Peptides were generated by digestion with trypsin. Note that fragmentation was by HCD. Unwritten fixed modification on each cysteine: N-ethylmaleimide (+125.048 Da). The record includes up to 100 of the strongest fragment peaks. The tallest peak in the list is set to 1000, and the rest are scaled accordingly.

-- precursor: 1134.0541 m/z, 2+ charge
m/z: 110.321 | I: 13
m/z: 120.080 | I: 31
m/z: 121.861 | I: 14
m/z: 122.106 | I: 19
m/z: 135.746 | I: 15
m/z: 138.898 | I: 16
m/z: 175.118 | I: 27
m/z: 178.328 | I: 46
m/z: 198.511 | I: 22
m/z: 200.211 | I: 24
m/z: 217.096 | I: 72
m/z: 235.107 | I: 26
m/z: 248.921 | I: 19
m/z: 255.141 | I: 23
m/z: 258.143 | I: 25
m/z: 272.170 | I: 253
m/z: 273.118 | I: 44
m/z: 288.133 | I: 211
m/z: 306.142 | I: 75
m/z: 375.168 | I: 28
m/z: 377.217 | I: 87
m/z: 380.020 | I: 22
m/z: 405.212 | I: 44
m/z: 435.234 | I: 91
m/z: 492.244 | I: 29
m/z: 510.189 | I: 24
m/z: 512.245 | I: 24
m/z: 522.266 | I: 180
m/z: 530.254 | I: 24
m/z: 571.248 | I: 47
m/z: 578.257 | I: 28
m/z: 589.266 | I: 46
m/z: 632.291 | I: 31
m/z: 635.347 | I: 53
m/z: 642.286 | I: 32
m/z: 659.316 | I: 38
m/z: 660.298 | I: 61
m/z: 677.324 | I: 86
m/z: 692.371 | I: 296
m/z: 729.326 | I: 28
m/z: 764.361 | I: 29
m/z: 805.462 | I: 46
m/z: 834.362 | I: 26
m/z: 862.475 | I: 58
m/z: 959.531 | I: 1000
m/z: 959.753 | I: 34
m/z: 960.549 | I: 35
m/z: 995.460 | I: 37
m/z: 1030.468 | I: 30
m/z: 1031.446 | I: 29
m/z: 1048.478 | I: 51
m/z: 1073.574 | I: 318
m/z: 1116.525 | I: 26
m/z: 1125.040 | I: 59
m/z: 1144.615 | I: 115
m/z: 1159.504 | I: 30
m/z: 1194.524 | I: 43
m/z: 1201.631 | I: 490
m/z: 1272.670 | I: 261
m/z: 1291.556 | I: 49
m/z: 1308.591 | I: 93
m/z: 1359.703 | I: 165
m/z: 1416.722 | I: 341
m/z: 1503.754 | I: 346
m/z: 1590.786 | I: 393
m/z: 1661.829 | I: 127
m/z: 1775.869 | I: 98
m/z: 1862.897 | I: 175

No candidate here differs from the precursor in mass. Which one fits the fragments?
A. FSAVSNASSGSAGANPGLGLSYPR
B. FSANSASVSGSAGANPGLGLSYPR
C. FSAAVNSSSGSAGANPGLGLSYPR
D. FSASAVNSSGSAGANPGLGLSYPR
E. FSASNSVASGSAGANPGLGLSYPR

Final answer: A, FSAVSNASSGSAGANPGLGLSYPR. Matches among the b and y ions: 28 for A, 23 for B, 24 for C, 24 for D and 22 for E.

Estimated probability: 99%
Assignments: 959.531 -> y9, 1201.631 -> y12, 1590.786 -> y17, 1503.754 -> y16, 1416.722 -> y15, 1073.574 -> y10, 692.371 -> y6, 1272.670 -> y13, 272.170 -> y2, 288.133 -> b3-H2O, 522.266 -> y4, 1862.897 -> y20, 1359.703 -> y14, 1661.829 -> y18, 1144.615 -> y11, 1775.869 -> y19, 1308.591 -> b15, 435.234 -> y3, 377.217 -> a4, 677.324 -> b7, 306.142 -> b3, 217.096 -> b2-H2O, 660.298 -> b7-NH3, 1125.040 -> p-H2O^2, 862.475 -> y8, 635.347 -> y5, 1048.478 -> b12-H2O, 1291.556 -> b15-NH3, 589.266 -> b6-NH3, 805.462 -> y7, 273.118 -> internal-SNA, 405.212 -> b4, 1194.524 -> b14, 659.316 -> b7-H2O, 120.080 -> imm F, 764.361 -> b8, 492.244 -> b5, 175.118 -> y1, 235.107 -> b2, 834.362 -> b9-NH3, 258.143 -> internal-SAV, 255.141 -> y2-NH3